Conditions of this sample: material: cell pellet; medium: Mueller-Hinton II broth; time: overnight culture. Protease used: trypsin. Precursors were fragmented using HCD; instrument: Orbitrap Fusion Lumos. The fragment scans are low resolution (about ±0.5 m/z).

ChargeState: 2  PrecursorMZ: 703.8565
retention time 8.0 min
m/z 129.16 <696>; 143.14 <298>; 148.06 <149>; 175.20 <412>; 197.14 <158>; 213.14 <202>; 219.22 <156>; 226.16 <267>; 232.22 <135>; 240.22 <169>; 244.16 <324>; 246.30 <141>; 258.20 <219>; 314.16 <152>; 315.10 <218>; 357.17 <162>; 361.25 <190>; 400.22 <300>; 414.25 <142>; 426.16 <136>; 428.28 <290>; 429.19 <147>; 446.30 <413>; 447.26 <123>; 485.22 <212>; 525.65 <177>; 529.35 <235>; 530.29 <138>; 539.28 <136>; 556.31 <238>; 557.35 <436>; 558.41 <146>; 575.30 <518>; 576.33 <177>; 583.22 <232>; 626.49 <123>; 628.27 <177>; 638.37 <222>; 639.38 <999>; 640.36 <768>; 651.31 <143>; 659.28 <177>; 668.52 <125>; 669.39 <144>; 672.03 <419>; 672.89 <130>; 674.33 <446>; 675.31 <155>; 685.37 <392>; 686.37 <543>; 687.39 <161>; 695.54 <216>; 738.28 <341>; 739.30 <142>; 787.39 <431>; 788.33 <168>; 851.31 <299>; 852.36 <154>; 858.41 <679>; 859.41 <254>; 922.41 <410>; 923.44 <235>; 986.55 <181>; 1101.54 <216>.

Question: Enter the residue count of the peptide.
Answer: 13 residues.

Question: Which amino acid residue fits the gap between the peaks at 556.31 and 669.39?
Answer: Gap of 113.08 observed, consistent with residue mass 113.08 for leucine or isoleucine (L/I).

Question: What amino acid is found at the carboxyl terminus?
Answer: Arginine, written R.

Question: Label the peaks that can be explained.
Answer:
b2 143.14
y1 175.20
b4 357.17
y7++ 426.16
b5 485.22
b6-NH3 539.28
b6 556.31
y5 651.31
y12++ 668.52
b7 669.39
y6 738.28
y6 M+1 739.30
y7 851.31
y7 M+1 852.36
y8 922.41
y8 M+1 923.44

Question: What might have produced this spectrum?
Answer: {"AAVDKALSNNM(+15.99)TR": "99%"}

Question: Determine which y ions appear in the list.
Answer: y1, y5, y6, y7, y8 and y12.

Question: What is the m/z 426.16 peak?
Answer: The ion observed at m/z 426.16 is y7++. It represents the last 7 residues (LSNNMTR), charge 2+.